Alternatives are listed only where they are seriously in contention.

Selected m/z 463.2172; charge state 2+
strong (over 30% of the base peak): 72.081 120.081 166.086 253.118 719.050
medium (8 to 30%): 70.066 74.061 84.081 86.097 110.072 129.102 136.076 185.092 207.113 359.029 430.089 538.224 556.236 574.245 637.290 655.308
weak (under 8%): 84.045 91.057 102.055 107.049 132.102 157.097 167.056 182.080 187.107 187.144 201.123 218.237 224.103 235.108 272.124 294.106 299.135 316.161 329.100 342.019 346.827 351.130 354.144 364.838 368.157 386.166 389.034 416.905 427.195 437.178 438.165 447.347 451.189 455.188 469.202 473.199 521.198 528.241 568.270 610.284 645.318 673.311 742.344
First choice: SPSGGSTVSF
P(correct): 99%
Modifications: none | Molecular formula: C39H60N10O16 | Monoisotopic mass: 924.4189 Da | Precursor mass error: +1.0 ppm | Share of listed intensity explained: 60% | Bond coverage: 7 of 9 | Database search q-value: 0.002 | Protein match: Tensin-1 (TNS1, Q9HBL0) | Protein positions: 1525-1534 | Species: Homo sapiens | Precursor neutral mass: 924.420 Da
Fragment assignments: 70.066 -> immonium P | 72.081 -> immonium V | 74.061 -> immonium T | 120.081 -> immonium F | 157.097 -> a2 | 166.086 -> y1 | 185.092 -> b2 | 187.107 -> int(VS) | 201.123 -> int(TV) | 235.108 -> y2-H2O | 253.118 -> y2 | 272.124 -> b3 | 299.135 -> int(PSGG) | 368.157 -> b5-H2O | 386.166 -> b5 | 455.188 -> b6-H2O | 473.199 -> b6 | 556.236 -> b7-H2O | 574.245 -> b7 | 645.318 -> a8 | 655.308 -> b8-H2O | 673.311 -> b8

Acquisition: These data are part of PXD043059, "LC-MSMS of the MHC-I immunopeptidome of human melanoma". Material from Homo sapiens was analysed. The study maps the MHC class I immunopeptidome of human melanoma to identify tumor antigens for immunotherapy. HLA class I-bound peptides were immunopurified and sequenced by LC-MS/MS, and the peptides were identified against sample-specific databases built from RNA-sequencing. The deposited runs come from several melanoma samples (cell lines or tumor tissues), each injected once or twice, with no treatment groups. Experimental condition: extract: MHC class I immunoprecipitated peptides. Measurement was carried out with no protease digestion. Measurements were performed with orbitrap as the instrument.